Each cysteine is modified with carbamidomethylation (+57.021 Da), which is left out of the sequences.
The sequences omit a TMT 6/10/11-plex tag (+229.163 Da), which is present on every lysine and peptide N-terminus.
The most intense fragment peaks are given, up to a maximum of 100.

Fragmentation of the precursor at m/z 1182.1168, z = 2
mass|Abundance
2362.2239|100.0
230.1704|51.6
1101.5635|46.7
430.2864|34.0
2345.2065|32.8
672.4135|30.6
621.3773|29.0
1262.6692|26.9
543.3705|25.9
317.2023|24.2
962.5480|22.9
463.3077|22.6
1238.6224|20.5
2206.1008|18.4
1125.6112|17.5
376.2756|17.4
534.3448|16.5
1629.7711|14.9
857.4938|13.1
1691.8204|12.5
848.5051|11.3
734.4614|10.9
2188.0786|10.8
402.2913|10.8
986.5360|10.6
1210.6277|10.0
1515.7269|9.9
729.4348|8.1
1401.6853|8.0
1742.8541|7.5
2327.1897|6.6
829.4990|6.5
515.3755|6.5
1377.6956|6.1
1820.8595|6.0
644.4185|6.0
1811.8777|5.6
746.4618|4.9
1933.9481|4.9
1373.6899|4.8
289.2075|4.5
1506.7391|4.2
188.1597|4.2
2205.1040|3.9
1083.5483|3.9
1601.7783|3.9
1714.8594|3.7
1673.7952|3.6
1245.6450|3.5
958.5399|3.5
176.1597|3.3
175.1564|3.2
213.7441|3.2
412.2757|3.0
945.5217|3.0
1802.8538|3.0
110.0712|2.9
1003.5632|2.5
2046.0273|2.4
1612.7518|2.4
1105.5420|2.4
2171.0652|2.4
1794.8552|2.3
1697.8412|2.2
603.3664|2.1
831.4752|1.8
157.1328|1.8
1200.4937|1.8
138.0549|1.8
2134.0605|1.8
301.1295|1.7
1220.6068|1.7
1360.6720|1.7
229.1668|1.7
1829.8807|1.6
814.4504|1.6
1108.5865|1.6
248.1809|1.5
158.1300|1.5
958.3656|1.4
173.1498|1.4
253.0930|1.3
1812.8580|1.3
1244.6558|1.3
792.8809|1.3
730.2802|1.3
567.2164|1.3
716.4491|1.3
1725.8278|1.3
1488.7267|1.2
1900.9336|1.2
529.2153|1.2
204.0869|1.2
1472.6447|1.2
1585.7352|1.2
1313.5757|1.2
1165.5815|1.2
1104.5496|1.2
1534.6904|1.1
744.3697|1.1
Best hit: SLLEGQEDHYNNLSASK (confidence 0.99)
Modified residues: only the fixed ones
Formula: C96[13C]8H165N25[15N]2O35
Monoisotopic mass: 2362.2170 Da
Matched intensity: 73%
Backbone bonds with an ion: 16 of 16
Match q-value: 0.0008
From protein: Keratin, type I cytoskeletal 19 (KRT19, P08727)
Position in protein: 382-398
Species: Homo sapiens
Residues the ladder does not order: none
Peaks accounted for: imm H 110.0712, cleaved tag 230.1704, int(DH) 253.0930, a1 289.2075, int(HY) 301.1295, b1 317.2023, y1 376.2756, a2 402.2913, b2-H2O 412.2757, b2 430.2864, y2 463.3077, a3 515.3755, int(HYNN) 529.2153, y3 534.3448, b3 543.3705, y4-H2O 603.3664, y4 621.3773, a4 644.4185, b4 672.4135, y5-H2O 716.4491, b5 729.4348, y5 734.4614, a6 829.4990, y6-NH3 831.4752, y6 848.5051, b6 857.4938, y7-NH3 945.5217, a7 958.5399, y7 962.5480, b7 986.5360, b8-H2O 1083.5483, b8 1101.5635, y8-NH3 1108.5865, y8 1125.6112, a9 1210.6277, b9-H2O 1220.6068, b9 1238.6224, y9-H2O 1244.6558, y9-NH3 1245.6450, y9 1262.6692, y10-NH3 1360.6720, a10 1373.6899, y10 1377.6956, b10 1401.6853, y11-H2O 1488.7267, y11 1506.7391, b11 1515.7269, a12 1601.7783, b12-NH3 1612.7518, b12 1629.7711, y13-H2O 1673.7952, y13 1691.8204, a13 1714.8594, b13-NH3 1725.8278, b13 1742.8541, y14-H2O 1802.8538, b14-H2O 1811.8777, b14-NH3 1812.8580, y14 1820.8595, b14 1829.8807, b15 1900.9336, y15 1933.9481

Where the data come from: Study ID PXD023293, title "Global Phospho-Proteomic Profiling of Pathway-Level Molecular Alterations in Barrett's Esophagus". Material from Homo sapiens was analysed. Conditions of this sample: material: esophageal biopsy; multiplexed: Barrett's esophagus, paired adjacent normal and non-Barrett's control biopsies. The peptides result from digestion with trypsin. The instrument used was Q Exactive HF-X. Peaks come from MaxQuant's processed lists, in which most multiply charged fragments are given as 1+.